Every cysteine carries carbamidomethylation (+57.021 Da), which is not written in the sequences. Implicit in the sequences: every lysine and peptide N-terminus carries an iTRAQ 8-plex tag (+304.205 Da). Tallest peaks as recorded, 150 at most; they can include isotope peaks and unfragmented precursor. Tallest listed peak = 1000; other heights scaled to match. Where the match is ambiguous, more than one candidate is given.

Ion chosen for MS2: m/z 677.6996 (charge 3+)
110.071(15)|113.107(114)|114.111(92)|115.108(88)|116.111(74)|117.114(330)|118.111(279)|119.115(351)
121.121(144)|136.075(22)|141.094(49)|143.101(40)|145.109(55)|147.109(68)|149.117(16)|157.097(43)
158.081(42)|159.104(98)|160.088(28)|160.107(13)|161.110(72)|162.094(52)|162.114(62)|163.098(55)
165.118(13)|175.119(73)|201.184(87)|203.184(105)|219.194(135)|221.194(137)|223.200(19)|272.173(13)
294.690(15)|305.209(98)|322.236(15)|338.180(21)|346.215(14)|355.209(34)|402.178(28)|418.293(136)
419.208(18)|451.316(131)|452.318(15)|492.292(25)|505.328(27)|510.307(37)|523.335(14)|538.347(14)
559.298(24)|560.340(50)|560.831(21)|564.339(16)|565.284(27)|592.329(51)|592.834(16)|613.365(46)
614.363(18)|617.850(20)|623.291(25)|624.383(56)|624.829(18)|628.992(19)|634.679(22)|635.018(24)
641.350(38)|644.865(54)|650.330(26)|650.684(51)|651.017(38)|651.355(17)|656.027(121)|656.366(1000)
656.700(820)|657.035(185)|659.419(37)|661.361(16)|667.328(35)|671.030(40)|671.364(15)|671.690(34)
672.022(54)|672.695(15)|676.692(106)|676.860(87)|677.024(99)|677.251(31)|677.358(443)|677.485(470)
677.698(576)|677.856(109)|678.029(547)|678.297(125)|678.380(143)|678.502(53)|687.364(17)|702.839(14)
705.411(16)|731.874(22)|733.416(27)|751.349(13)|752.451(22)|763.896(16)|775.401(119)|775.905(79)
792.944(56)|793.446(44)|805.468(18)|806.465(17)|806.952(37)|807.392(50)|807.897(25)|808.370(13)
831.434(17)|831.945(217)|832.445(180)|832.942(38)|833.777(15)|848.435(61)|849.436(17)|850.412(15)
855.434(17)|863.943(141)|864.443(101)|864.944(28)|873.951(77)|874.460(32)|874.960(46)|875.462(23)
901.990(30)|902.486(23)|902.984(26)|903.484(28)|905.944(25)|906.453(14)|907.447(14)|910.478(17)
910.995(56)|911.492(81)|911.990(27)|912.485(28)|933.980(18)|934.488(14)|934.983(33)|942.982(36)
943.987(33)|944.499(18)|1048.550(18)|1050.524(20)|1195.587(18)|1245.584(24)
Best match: ISGGNDKQGFPM(ox)R
Estimated confidence: 0.90
Alternative assignments: -
Intensity explained: 49%; Taxon: Phaeodactylum tricornutum; Observed mass: 2030.077 Da; Order taken from the database: G3-N5, G9-F10, P11-M12
Annotation: 113.107 (reporter ion); 114.111 (reporter ion); 115.108 (reporter ion); 116.111 (reporter ion); 117.114 (reporter ion); 118.111 (reporter ion); 119.115 (reporter ion); 121.121 (reporter ion); 175.119 (y1+); 305.209 (cleaved tag); 355.209 (y3-CH4SO+); 402.178 (y3-NH3+); 418.293 (b1+); 419.208 (y3+); 505.328 (b2+); 559.298 (y5-CH4SO+); 592.329 (y7++); 592.834 (y7++ M+1); 623.291 (y5+); 656.366 (prec-CH4SO+++); 656.700 (prec-CH4SO+++ M+1); 657.035 (prec-CH4SO+++ M+2); 671.690 (prec-H2O+++); 672.022 (prec-NH3+++); 677.698 (prec+++); 678.029 (prec+++ M+1); 733.416 (b5+); 751.349 (y6+); 763.896 (y11++); 775.401 (y12-CH4SO++); 775.905 (y12-CH4SO++ M+1); 806.952 (b10++); 807.392 (y12++); 807.897 (y12++ M+1); 848.435 (b6+); 849.436 (b6+ M+1)

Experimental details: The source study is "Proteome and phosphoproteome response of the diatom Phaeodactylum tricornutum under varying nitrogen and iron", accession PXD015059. Taxonomy: Phaeodactylum tricornutum. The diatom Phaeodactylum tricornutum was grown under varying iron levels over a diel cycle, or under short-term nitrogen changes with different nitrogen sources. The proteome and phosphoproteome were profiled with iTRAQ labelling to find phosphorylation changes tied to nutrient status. Sample conditions: material: cells. The proteins underwent trypsin digestion. Instrument = LTQ Orbitrap Velos.